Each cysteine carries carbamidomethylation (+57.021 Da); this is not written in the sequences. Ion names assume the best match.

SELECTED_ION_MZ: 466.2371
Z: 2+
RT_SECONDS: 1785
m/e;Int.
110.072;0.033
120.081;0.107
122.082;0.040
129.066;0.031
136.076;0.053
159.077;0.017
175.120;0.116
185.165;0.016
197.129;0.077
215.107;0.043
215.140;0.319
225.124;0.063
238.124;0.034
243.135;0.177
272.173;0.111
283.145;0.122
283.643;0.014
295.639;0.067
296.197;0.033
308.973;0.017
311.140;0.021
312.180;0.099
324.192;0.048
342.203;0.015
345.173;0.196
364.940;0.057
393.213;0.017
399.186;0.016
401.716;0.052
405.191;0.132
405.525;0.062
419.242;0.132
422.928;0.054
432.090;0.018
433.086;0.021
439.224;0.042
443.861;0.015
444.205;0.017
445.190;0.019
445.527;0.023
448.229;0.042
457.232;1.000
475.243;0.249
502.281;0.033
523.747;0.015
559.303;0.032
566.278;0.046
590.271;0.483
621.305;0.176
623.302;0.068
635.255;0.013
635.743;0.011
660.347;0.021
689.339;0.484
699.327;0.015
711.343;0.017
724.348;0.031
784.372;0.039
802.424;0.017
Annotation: 175.12 [y(1)], 312.18 [y(2)], 475.24 [y(3)], 590.27 [y(4)], 295.64 [y(4)(2+)], 689.34 [y(5)], 345.17 [y(5)(2+)], 802.42 [y(6)], 401.72 [y(6)(2+)], 243.14 [b(2)], 342.20 [b(3)], 457.23 [b(4)], 225.12 [b(2)-H2O], 324.19 [b(3)-H2O], 439.22 [b(4)-H2O], 215.14 [a(2)], 110.07 [immonium H], 136.08 [immonium Y]
Top hit: ELVDYHR, probability 99%
Modifications: none | Calculated monoisotopic mass: 930.4559 Da | Share of listed intensity explained: 66% | Cleavages seen: 6 of 6 | From protein: Growth factor receptor-bound protein 2 (GRB2, P62993) | Organism: Homo sapiens | Precursor neutral mass: 930.460 Da | Order not shown by the fragments: none

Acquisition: Species sampled: Homo sapiens. Ion dissociation was performed by HCD.